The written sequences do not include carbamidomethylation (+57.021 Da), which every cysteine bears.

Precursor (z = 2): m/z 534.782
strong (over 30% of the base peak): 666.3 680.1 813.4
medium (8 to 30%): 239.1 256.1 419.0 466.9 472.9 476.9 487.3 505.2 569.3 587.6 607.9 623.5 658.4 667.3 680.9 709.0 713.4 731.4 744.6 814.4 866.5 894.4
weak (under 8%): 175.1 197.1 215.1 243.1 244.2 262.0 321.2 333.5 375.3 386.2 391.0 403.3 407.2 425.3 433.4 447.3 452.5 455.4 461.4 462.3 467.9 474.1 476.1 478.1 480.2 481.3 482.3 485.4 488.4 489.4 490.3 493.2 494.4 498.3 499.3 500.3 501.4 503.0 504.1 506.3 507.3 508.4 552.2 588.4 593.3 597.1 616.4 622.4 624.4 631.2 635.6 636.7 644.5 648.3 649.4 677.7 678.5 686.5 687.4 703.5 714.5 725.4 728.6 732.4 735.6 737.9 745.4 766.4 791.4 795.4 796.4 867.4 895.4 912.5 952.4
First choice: VRFPSGSYR [99%]
Monoisotopic mass: 1067.5512 Da | Explained intensity: 32% | Cleavages seen: 5 of 8 | Protein's organism: Saccharomyces cerevisiae | Observed mass: 1067.549 Da
Peak annotations: 175.1 y1 | 239.1 b2-17 | 256.1 b2 | 321.2 y2-17 | 375.3 a3 | 386.2 b3-17 | 403.3 b3 | 552.2 y5-17 | 569.3 y5 | 648.3 y6-18 | 666.3 y6 | 667.3 y6 M+1 | 713.4 b7-18 | 714.5 b7-18 M+1 | 731.4 b7 | 732.4 b7 M+1 | 795.4 y7-18 | 813.4 y7 | 814.4 y7 M+1 | 866.5 a8 | 894.4 b8 | 895.4 b8 M+1 | 952.4 y8-17

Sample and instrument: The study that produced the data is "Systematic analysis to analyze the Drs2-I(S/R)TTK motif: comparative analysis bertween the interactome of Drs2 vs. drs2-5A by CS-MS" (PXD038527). This one is from Saccharomyces cerevisiae. Sample details: material: cells; treatment: DSSO crosslinking 2.5 mM; extract: GFP-Trap pull-down. Digestion protease: trypsin. Data were collected with CID fragmentation on LTQ Orbitrap Velos. MS2 resolution: low (0.5 m/z tolerance).